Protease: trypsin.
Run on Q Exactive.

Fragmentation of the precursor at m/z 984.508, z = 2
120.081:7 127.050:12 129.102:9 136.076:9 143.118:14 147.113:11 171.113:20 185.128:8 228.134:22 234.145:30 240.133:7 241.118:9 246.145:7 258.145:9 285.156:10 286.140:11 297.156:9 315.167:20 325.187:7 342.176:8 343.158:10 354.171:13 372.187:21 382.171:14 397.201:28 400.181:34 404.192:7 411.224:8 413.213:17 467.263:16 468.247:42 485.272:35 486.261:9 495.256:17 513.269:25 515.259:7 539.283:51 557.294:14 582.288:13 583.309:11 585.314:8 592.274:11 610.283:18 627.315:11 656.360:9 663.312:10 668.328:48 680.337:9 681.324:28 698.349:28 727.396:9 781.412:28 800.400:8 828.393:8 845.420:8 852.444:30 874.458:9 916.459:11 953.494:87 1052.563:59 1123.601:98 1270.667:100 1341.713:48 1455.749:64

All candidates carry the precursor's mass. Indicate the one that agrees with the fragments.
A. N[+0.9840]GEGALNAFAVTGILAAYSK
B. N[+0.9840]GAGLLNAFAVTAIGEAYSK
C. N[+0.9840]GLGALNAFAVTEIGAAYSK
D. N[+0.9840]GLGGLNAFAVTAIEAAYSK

Choice D, N[+0.9840]GLGGLNAFAVTAIEAAYSK. Matched fragment ions of the b and y series: 6 for A, 4 for B, 7 for C and 22 for D.

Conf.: 0.98
Fragment assignments:
147.113,y1
234.145,y2
397.201,y3
468.247,y4
539.283,y5
668.328,y6
781.412,y7
852.444,y8
953.494,y9
1052.563,y10
1123.601,y11
1270.667,y12
1341.713,y13
1455.749,y14
286.140,b3
343.158,b4
400.181,b5
513.269,b6
627.315,b7
698.349,b8
845.420,b9
916.459,b10
129.102,y1-H2O
382.171,b5-H2O
495.256,b6-H2O
610.283,b7-NH3
680.337,b8-H2O
681.324,b8-NH3
828.393,b9-NH3
258.145,a3
315.167,a4
372.187,a5
485.272,a6
143.118,internal-GL-CO
171.113,internal-GL
185.128,internal-AI
228.134,internal-LN
285.156,internal-GLN
342.176,internal-GGLN
404.192,internal-NAFA
120.081,immonium F
136.076,immonium Y